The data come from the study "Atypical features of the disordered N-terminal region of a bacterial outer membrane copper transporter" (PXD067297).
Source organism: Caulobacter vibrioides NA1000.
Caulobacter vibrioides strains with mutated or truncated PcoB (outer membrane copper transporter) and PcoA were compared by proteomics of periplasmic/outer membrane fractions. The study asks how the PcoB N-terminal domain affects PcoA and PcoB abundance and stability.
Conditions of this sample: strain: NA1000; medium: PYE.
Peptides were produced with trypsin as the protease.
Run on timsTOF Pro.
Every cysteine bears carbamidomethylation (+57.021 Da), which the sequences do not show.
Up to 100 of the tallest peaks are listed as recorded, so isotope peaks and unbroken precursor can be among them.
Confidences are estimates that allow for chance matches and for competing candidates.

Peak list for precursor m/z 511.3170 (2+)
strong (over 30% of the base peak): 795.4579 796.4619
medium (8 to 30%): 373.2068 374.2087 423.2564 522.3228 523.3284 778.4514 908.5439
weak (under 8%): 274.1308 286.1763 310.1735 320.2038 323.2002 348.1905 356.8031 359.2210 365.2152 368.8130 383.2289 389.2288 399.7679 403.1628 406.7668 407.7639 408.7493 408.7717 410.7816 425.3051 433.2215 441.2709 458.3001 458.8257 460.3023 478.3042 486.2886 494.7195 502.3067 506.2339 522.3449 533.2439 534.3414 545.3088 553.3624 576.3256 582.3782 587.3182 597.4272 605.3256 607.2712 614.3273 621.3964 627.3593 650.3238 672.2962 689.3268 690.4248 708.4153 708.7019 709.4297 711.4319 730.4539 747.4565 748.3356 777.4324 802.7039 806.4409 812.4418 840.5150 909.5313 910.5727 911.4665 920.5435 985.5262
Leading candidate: LLSSVVIYK (firm, 99%)
Mods: none; Molecular formula: C49H84N10O13; Theoretical neutral mass: 1020.6219 Da; Matched intensity: 56%; Backbone bonds with an ion: 7 of 8; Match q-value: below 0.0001; Source protein: TonB-dependent receptor (CCNA_01830, A0A0H3CAE7); Specificity: one end was not made by the enzyme
Explained peaks:
internal SVV 286.18
y2 310.17
internal SSVV 373.21
b4-18 383.23
y7-18^2 389.23
y3 423.26
precursor-18^2 502.31
y4 522.32
y4+i 523.33
y5 621.40
y6-18 690.42
y6 708.42
y7-18 777.43
y7 795.46
y7+i 796.46
y8 908.54